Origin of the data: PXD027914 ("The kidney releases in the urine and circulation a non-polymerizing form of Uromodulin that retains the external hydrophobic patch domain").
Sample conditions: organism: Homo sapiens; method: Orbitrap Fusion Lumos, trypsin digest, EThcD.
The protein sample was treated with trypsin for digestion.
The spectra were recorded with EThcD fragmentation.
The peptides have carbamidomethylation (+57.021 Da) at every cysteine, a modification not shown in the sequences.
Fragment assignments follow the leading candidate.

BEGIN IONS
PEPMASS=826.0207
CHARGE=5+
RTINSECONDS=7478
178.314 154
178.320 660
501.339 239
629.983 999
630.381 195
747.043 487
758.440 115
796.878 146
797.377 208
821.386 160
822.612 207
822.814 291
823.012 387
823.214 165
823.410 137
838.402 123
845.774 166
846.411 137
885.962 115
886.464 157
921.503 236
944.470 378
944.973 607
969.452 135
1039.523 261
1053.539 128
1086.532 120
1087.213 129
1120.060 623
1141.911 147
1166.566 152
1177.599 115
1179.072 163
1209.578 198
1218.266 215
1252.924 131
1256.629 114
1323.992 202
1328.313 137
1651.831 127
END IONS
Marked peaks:
501.34,c4
629.98,y16³⁺
630.38,c5
747.04,b21³⁺
758.44,c6
796.88,y13²⁺
797.38,y13²⁺ isotope
822.61,precursor-NH3⁵⁺
822.81,precursor-NH3⁵⁺ isotope
823.01,precursor-NH3⁵⁺ 2nd isotope
823.21,precursor-NH3⁵⁺ 3rd isotope
838.40,z14²⁺
846.41,y14²⁺
885.96,c15²⁺
886.46,b7-H2O
921.50,c7
944.47,y16²⁺
944.97,y16²⁺ isotope
969.45,z8
1053.54,c29³⁺
1087.21,c30³⁺
1120.06,b21²⁺
1166.57,z32³⁺
1179.07,z22²⁺
1209.58,z33³⁺
Hits:
  KLLEEQYCPSLVVGHSVNGGAPVVFEPHPTYDNLFGR, 90%
Modifications: only the fixed ones; Molecular formula: C187H281N49O55S; Monoisotopic mass: 4125.0418 Da; Backbone bonds with an ion: 10 of 36; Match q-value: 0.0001; Measured neutral mass: 4125.067 Da; Stretches of unproven order: K1-E4, C8-H15, S16-A21, P22-V23, F25-P29, Y31-R37